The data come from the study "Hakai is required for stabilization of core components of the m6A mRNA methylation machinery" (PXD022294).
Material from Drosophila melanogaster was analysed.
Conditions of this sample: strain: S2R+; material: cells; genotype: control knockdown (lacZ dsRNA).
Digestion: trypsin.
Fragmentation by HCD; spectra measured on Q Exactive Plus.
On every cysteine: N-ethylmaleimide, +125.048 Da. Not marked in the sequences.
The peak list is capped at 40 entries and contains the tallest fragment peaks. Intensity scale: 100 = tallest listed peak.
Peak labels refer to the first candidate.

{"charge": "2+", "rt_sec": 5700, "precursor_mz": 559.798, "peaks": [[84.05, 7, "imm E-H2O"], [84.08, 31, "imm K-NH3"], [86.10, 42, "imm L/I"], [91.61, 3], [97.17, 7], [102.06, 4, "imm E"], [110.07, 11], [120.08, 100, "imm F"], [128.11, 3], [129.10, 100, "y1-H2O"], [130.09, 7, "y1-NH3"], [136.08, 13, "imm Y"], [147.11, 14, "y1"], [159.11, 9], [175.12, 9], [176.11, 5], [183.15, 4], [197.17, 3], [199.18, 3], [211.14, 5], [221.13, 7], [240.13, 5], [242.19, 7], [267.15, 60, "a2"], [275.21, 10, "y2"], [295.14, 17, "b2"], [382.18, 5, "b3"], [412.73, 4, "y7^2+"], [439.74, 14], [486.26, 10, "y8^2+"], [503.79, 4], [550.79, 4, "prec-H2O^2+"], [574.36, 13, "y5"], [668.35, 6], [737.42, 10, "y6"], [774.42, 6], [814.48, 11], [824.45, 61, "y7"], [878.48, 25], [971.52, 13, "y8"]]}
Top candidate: FFSYGLEKK
Assignment confidence: high, 99%
PTMs: none | Molecular formula: C55H79N11O14 | Cleavages seen: 6 of 8 | Precursor neutral mass: 1117.581 Da